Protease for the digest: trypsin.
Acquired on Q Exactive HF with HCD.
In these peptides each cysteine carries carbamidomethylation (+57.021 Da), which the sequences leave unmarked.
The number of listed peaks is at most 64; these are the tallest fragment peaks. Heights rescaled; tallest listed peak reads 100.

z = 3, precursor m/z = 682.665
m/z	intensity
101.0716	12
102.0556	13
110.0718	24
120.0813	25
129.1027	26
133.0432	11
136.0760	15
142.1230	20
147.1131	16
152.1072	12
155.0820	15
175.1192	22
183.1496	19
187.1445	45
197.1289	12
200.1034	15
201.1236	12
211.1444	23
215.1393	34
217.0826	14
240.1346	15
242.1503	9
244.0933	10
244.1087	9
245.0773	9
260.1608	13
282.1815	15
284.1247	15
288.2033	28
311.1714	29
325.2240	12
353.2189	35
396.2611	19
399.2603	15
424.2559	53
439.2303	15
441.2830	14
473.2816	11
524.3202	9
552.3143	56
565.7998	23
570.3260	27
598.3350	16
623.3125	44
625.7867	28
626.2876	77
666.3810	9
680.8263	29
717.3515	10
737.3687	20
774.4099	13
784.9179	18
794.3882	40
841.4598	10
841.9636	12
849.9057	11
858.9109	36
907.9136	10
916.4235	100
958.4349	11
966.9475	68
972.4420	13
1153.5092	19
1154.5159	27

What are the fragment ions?
y16++: 916.42
y17++: 966.95
a2: 187.14
y11++: 623.31
y14++: 794.39
y15++: 858.91
b2: 215.14
y12++: 680.83
y2: 288.20
y10++: 565.80
y1: 175.12
y13++: 737.37
y5-H2O: 598.34
y7: 774.41
Imm-E: 102.06
b2-H2O: 197.13
Imm-Q: 101.07
y17-NH3++: 958.43
y15-H2O++: 849.91
y16-NH3++: 907.91

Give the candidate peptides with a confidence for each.
LTDENIDDRAESAAQEIR
Chance of being right: 0.99

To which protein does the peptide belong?
Supervillin-like isoform X1 (LOC116289420, A0A6P8H731, Actinia tenebrosa), residues 191 to 208.